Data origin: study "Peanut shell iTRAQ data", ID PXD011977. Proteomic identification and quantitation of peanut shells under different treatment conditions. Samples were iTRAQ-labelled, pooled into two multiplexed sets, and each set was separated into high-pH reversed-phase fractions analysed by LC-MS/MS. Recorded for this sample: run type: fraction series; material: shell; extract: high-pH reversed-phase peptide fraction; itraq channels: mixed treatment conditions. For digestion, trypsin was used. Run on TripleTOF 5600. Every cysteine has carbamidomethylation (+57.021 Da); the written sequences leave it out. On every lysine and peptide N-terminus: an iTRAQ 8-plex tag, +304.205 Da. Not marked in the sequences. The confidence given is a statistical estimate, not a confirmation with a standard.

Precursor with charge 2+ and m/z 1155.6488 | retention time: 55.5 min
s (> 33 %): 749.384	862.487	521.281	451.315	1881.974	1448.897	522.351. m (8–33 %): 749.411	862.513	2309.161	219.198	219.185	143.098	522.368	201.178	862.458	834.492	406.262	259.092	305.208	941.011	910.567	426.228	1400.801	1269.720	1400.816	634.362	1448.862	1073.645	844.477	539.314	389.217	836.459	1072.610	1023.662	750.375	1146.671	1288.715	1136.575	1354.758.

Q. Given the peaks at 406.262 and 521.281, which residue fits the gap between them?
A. The gap is 115.019, which matches aspartate (D), residue mass 115.027.

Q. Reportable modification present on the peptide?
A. No, there is none to report.

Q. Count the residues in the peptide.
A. A total of 15 residues.

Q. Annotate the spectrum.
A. y1 +K = 451.32; y2 +A = 522.35; y5 +FQI = 910.57; y6 +L = 1023.66; y10 = 1448.86; b1 +T = 406.26; b2 +D = 521.28; b3 +L = 634.36; b4 +D = 749.41; b5 +L = 862.49; b7 +PI = 1072.61; b10 +SQL = 1400.80; b5-H2O = 844.48; b9-H2O = 1269.72; precursor-H2O(2+) = 1146.67; internal-QLF = 389.22; internal-PISQL = 539.31

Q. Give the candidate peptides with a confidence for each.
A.
* TDLDLPISQLFQIAK 0.99

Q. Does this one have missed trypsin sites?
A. Zero missed sites.

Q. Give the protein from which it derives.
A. Methyltransferase type 11 domain-containing protein (Ahy_A09g042600, A0A445BGH0), residues 39 to 53.

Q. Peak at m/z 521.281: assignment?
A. For m/z 521.281, the assignment is b2: the first 2 residues (TD), charge 1+.